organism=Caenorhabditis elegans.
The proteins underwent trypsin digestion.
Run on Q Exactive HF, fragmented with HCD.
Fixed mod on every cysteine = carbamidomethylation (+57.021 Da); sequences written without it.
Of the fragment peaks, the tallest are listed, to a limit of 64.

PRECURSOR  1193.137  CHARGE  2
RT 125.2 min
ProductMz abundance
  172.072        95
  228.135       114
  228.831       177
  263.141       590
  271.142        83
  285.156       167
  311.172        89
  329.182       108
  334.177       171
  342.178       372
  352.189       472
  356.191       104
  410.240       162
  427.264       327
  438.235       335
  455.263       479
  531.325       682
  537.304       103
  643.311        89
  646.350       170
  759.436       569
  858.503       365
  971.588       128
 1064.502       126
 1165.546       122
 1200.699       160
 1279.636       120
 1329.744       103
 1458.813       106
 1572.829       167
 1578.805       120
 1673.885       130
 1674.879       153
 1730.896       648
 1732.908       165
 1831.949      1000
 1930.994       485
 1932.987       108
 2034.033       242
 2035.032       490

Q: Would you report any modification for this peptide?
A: The answer is no.

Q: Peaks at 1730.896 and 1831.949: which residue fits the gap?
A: Spacing 101.053 -> threonine (T), residue mass 101.048.

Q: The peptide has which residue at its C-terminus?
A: Arginine [R].

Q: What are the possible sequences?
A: AVGNIVTGTDEQTQLVLDSGVLR
Estimated probability: 0.99

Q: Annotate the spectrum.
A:
  172.072 int(GN)
  228.135 b3
  271.142 int(VGN)
  285.156 int(GNI)
  342.178 b4
  427.264 y4-NH3
  438.235 b5-NH3
  455.263 b5
  531.325 y5
  537.304 b6-NH3
  646.350 y6
  759.436 y7
  858.503 y8
  971.588 y9
  1200.699 y11
  1572.829 y14
  1673.885 y15
  1674.879 y15 isotope
  1730.896 y16
  1831.949 y17
  1930.994 y18

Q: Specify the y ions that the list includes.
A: y5, y6, y7, y8, y9, y11, y14, y15, y16, y17 and y18.

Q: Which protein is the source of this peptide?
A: Importin subunit alpha-3 (ima-3, Q19969), residues 300 to 322; it is shared, with other genes numbering 1.

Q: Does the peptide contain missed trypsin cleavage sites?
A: The peptide contains none.